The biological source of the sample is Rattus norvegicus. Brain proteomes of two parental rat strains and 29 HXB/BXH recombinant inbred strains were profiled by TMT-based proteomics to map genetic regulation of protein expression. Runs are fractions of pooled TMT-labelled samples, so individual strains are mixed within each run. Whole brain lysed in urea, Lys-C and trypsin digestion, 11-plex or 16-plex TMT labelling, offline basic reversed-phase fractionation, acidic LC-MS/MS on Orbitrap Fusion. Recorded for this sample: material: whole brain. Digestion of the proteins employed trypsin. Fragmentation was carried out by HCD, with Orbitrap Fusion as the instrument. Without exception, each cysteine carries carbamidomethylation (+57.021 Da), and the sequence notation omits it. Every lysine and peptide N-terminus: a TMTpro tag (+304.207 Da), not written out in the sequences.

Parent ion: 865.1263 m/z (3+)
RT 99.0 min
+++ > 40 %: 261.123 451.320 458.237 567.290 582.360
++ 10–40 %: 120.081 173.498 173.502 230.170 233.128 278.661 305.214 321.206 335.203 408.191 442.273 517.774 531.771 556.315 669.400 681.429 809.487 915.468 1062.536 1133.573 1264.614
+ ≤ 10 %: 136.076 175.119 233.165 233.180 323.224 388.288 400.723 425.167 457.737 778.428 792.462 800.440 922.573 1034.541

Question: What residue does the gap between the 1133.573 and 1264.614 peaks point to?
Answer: The match is methionine (M): gap 131.041, residue mass 131.040.

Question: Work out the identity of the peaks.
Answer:
458.24 b5²⁺
567.29 b7²⁺
582.36 y2
451.32 y1
261.12 internal PY
531.77 b6²⁺
335.20 b3²⁺
278.66 b2²⁺
681.43 y3
233.13 internal PY-CO
408.19 internal PYF
1133.57 b7
1264.61 b8
915.47 b5
669.40 b3
305.21 tag ion
809.49 y4
556.32 b2
1062.54 b6
120.08 immonium F
442.27 b1
400.72 b4²⁺
792.46 y4-NH3
136.08 immonium Y
800.44 b4
1034.54 a6
922.57 y5

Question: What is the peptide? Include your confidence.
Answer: HNIMDFAMPYFIQVMK
Confidence: confident